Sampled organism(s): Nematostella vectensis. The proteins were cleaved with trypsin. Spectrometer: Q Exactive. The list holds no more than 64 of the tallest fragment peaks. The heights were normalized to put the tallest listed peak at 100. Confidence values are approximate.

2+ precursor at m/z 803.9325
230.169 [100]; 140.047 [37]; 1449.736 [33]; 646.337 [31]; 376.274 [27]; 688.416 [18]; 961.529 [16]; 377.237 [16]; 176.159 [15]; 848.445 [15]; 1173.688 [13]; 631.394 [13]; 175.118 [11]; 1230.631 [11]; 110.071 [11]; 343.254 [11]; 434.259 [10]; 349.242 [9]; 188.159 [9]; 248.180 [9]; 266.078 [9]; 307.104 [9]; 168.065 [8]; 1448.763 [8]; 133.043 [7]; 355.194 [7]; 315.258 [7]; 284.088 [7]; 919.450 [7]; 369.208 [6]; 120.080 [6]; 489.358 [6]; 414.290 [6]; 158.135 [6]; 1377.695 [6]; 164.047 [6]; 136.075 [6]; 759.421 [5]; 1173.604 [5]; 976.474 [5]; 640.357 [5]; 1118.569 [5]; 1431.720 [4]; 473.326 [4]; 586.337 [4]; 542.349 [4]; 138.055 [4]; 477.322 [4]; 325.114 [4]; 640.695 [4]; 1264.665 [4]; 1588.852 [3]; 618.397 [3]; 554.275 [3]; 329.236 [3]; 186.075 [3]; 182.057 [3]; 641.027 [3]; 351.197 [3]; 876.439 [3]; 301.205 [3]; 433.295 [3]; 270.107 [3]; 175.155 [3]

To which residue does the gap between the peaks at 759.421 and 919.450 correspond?
Subtraction gives 160.029, which matches the residue mass of cysteine (C) with carbamidomethylation (160.031).

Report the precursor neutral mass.
1605.850 Da, calculated as (m/z − 1.00728) × 2.

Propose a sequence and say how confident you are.
(tmt)-FGPDIC(cam)GPGTK(tmt) (confidence 99%)

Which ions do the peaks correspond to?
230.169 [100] [tag ion]; 140.047 [37] [?]; 1449.736 [33] [?]; 646.337 [31] [b(4)]; 376.274 [27] [y(1)]; 688.416 [18] [y(5)]; 961.529 [16] [y(7)]; 377.237 [16] [b(1)]; 176.159 [15] [?]; 848.445 [15] [y(6)]; 1173.688 [13] [?]; 631.394 [13] [y(4)]; 175.118 [11] [?]; 1230.631 [11] [y(10)]; 110.071 [11] [?]; 343.254 [11] [?]; 434.259 [10] [b(2)]; 349.242 [9] [a(1)]; 188.159 [9] [?]; 248.180 [9] [?]; 266.078 [9] [?]; 307.104 [9] [?]; 168.065 [8] [?]; 1448.763 [8] [?]; 133.043 [7] [C(cam) immonium]; 355.194 [7] [?]; 315.258 [7] [?]; 284.088 [7] [?]; 919.450 [7] [b(6)]; 369.208 [6] [?]; 120.080 [6] [F immonium]; 489.358 [6] [?]; 414.290 [6] [?]; 158.135 [6] [?]; 1377.695 [6] [?]; 164.047 [6] [?]; 136.075 [6] [?]; 759.421 [5] [b(5)]; 1173.604 [5] [y(9)]; 976.474 [5] [b(7)]; 640.357 [5] [?]; 1118.569 [5] [?]; 1431.720 [4] [?]; 473.326 [4] [?]; 586.337 [4] [?]; 542.349 [4] [?]; 138.055 [4] [?]; 477.322 [4] [y(2)]; 325.114 [4] [?]; 640.695 [4] [?]; 1264.665 [4] [?]; 1588.852 [3] [?]; 618.397 [3] [?]; 554.275 [3] [?]; 329.236 [3] [?]; 186.075 [3] [?]; 182.057 [3] [?]; 641.027 [3] [?]; 351.197 [3] [?]; 876.439 [3] [?]; 301.205 [3] [?]; 433.295 [3] [?]; 270.107 [3] [int. GPD]; 175.155 [3] [?]